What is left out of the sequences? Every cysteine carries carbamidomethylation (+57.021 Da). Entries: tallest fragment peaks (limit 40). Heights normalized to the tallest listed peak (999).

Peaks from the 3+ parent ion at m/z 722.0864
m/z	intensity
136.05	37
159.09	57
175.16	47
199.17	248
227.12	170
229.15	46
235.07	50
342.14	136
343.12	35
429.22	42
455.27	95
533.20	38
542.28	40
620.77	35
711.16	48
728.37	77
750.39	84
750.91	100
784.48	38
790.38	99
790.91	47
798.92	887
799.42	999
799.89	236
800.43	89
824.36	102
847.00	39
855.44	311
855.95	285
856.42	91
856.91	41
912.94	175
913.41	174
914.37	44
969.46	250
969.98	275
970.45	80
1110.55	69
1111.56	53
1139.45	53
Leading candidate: LIIDLPGTTLGSVRPSQAIGR (prob. 90%)
Modified residues: none | Bonds covered: 8 of 20 | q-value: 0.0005 | Source protein: N-acetylmuramoyl-L-alanine amidase (Tery_0339, Q119L2) | Residues: 79-99 | Species: Trichodesmium erythraeum | Measured neutral mass: 2163.237 Da | Order not shown by the fragments: G7-T9, L10-R14, P15-G20
Matched peaks:
136.05	37	unknown
159.09	57	unknown
175.16	47	y1
199.17	248	a2
227.12	170	b2
229.15	46	unknown
235.07	50	unknown
342.14	136	unknown
343.12	35	unknown
429.22	42	unknown
455.27	95	b4
533.20	38	y16^3
542.28	40	unknown
620.77	35	y12^2
711.16	48	unknown
728.37	77	y7
750.39	84	unknown
750.91	100	y15^2
784.48	38	unknown
790.38	99	y16-NH3^2 or y16-H2O^2
790.91	47	unknown
798.92	887	unknown
799.42	999	y16^2
799.89	236	unknown
800.43	89	unknown
824.36	102	unknown
847.00	39	unknown
855.44	311	y17^2
855.95	285	unknown
856.42	91	unknown
856.91	41	unknown
912.94	175	y18^2
913.41	174	unknown
914.37	44	unknown
969.46	250	unknown
969.98	275	y19^2
970.45	80	unknown
1110.55	69	y11-NH3
1111.56	53	y11-NH3 iso1
1139.45	53	unknown

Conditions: Species sampled: Trichodesmium erythraeum IMS101. Sample conditions: strain: IMS101. Peptides were generated by digestion with trypsin. Mass spectrometer: Orbitrap Fusion. Expect fragment mass errors of up to 0.5 m/z.